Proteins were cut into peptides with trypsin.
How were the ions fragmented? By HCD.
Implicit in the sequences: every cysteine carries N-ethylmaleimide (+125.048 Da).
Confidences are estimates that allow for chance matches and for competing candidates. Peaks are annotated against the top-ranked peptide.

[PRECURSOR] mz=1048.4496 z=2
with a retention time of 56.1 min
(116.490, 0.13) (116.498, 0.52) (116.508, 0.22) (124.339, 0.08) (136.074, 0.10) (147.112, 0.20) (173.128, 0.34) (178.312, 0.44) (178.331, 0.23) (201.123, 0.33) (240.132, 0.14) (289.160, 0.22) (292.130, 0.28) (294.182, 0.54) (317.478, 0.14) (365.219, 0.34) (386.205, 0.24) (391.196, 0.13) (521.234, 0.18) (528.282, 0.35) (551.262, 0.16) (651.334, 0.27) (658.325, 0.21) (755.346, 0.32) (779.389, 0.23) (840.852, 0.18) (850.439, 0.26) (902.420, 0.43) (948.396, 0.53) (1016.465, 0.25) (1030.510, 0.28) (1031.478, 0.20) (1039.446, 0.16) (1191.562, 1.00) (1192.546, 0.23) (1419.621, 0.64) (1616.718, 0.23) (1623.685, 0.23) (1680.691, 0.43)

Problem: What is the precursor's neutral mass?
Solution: With 1.00728 as the proton mass, (m/z − 1.00728) × 2 = 2094.885 Da.

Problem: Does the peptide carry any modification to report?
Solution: Yes, the peptide bears oxidation on M7.

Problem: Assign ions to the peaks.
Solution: 147.112 = y1+ | 173.128 = a2+ | 201.123 = b2+ | 294.182 = y2+ | 651.334 = y5+ | 779.389 = y6+ | 840.852 = y14++ | 850.439 = y7+ | 948.396 = y16++ | 1039.446 = prec-H2O++ | 1191.562 = y10+ | 1419.621 = y11+ | 1623.685 = y13+ | 1680.691 = y14+

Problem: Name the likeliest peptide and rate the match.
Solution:
  TVSQGGM[Oxidation]CPDEAQDEIFK (prob. 99%)

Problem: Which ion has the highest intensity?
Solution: m/z 1191.562 corresponds to y10+, i.e. the last 10 residues (PDEAQDEIFK), charge 1+.

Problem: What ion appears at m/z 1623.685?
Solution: It is y13+ at m/z 1623.685: the last 13 residues (GMCPDEAQDEIFK), charge 1+.

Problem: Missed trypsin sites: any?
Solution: None.